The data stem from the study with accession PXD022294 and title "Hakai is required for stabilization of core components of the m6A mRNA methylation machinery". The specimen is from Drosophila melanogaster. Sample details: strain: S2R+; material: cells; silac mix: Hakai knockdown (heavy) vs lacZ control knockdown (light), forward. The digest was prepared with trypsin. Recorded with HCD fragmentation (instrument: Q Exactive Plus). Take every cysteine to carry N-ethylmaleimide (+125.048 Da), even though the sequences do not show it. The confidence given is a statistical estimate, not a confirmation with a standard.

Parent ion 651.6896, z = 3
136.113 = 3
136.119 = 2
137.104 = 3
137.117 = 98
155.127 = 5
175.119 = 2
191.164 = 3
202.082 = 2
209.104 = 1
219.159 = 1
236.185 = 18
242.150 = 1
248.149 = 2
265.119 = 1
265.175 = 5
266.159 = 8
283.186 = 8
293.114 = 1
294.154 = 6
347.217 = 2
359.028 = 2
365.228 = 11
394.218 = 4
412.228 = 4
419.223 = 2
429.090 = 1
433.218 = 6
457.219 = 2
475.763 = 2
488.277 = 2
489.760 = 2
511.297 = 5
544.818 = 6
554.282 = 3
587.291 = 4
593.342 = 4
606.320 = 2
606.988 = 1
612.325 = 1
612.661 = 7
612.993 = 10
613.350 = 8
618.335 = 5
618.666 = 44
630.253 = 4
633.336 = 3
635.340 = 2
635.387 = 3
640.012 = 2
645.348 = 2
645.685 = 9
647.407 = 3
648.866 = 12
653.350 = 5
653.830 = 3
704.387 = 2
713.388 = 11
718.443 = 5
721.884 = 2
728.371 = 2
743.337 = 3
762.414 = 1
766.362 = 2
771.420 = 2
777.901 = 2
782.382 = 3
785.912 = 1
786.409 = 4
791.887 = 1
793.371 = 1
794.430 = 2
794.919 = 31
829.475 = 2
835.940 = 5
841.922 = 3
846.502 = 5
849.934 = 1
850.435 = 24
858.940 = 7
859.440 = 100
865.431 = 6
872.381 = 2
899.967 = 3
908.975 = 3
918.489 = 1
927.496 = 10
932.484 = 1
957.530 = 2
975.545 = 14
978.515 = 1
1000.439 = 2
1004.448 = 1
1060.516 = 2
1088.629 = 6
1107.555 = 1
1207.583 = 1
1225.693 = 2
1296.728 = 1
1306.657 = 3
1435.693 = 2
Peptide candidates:
1) VK(+8)EYEAHIEQAK(+8)VEQK(+8) (0.99)
Mods: a heavy SILAC label on K2, a heavy SILAC label on K12 and a heavy SILAC label on K16
Formula: C67[13C]18H137N17[15N]6O28
Mass error: +2.1 ppm
Explained intensity: 80%
Source protein: ATPase family AAA domain-containing protein 3A homolog (bor, Q9VEX6)
Organism: Drosophila melanogaster
Order taken from the database: none
Fragment matches:
137.117 → y1-H2O
155.127 → y1
209.104 → AH internal
219.159 → b2-NH3
236.185 → b2
265.119 → EY-CO internal
265.175 → y2-H2O
266.159 → y2-NH3
283.186 → y2
293.114 → EY internal
347.217 → b3-H2O
365.228 → b3
394.218 → y3-H2O
412.228 → y3
433.218 → b7 2+
488.277 → y8 2+
489.760 → b8 2+
511.297 → y4
544.818 → y9 2+
554.282 → b9 2+
613.350 → y10 2+
618.666 → y15 3+
645.685 → precursor-H2O 3+
647.407 → y5
648.866 → y11 2+
653.830 → b11 2+
704.387 → y12-H2O 2+
713.388 → y12 2+
718.443 → y6
721.884 → b12 2+
728.371 → b6
762.414 → b13-H2O 2+
771.420 → b13 2+
785.912 → y13-H2O 2+
786.409 → y13-NH3 2+
794.919 → y13 2+
829.475 → y7-NH3
835.940 → b14 2+
846.502 → y7
850.435 → y14-H2O 2+
859.440 → y14 2+
865.431 → b7
899.967 → b15 2+
918.489 → y15-H2O 2+
927.496 → y15 2+
957.530 → y8-H2O
975.545 → y8
978.515 → b8
1088.629 → y9
1107.555 → b9
1225.693 → y10
1296.728 → y11
1306.657 → b11